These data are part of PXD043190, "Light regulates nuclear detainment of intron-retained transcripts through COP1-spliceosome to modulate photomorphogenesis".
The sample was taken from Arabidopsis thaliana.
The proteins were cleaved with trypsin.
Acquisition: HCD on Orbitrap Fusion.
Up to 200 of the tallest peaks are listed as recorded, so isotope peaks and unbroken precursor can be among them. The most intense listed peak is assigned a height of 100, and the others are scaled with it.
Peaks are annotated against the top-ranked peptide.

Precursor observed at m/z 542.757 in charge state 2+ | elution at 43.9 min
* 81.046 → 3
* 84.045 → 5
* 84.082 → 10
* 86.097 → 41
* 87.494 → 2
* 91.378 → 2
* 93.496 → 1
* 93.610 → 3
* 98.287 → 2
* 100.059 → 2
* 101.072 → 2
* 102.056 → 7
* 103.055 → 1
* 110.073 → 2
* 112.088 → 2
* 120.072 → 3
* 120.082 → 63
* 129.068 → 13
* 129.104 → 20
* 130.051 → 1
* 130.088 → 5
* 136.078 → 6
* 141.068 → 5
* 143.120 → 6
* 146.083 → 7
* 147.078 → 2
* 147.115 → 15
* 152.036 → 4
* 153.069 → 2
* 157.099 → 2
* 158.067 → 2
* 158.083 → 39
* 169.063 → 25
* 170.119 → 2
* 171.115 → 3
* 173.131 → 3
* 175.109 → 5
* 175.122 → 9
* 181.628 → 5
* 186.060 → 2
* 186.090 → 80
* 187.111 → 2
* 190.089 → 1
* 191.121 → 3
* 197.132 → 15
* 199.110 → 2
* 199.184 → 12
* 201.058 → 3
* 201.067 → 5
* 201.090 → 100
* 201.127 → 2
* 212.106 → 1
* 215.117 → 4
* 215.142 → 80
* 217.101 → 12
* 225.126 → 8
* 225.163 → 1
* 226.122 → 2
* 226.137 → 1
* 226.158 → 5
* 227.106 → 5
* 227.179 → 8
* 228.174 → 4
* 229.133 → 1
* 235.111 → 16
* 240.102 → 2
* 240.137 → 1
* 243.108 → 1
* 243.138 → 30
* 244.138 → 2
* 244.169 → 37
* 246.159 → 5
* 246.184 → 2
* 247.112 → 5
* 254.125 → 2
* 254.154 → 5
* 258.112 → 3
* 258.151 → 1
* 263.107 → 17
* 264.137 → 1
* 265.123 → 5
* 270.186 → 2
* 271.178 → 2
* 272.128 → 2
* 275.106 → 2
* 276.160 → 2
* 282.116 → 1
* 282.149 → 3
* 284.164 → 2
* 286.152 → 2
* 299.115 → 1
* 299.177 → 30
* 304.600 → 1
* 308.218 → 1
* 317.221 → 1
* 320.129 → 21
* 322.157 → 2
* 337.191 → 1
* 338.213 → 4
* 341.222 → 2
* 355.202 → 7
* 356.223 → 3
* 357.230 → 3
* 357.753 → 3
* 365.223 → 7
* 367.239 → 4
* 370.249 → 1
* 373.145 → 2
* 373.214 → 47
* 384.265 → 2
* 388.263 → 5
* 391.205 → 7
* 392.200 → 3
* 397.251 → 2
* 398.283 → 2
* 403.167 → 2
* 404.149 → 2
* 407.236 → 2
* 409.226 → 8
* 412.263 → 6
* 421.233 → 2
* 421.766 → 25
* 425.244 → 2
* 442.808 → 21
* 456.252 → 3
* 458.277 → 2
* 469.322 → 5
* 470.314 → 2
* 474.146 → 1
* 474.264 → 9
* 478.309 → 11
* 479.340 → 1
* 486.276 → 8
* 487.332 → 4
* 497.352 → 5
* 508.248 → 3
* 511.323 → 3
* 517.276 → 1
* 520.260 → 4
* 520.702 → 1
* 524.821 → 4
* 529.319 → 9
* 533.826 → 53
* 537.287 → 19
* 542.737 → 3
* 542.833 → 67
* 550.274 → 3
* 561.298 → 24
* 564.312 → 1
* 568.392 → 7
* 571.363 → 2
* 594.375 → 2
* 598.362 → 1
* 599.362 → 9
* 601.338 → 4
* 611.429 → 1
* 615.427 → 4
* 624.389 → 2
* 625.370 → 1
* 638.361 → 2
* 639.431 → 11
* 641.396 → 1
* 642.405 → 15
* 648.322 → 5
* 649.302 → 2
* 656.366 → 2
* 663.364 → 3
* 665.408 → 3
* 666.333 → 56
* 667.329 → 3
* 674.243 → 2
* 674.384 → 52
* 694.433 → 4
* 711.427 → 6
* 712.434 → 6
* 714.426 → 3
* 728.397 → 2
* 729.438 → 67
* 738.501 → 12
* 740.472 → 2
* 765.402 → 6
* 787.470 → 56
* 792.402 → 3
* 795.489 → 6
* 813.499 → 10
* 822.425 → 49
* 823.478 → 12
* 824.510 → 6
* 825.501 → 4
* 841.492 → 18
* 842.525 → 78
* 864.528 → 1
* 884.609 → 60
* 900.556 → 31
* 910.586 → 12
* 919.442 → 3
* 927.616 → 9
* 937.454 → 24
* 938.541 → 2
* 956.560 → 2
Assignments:
- y1, 175.122
- y2, 246.159
- y3, 409.226
- y4, 537.287
- y5, 666.333
- y6, 765.402
- y7, 822.425
- y8, 937.454
- b2, 263.107
- b3, 320.129
- y2-17, 229.133
- y3-17, 392.200
- y4-17, 520.260
- y5-18, 648.322
- y5-17, 649.302
- y8-18, 919.442
- a2, 235.111
- imm E-18, 84.045
- imm Q, 101.072
- imm E, 102.056
- imm R-17, 112.088
- imm F, 120.082
- imm Y, 136.078
Assignment: FDGVEQYAR - 99%
Mods: none; Formula: C48H69N13O16; Intensity explained: 17%; Bonds covered: 8 of 8; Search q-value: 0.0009; Order not fixed by the main ion series: none
Apparently also in the isolation window: GQIIISTPEK (2+), giving y1 147.115, b2 186.090, y2 276.160, b3 299.177, y3 373.214, b4 412.263, y4 474.264, y5 561.298, y6 674.384, y7 787.470, y8 900.556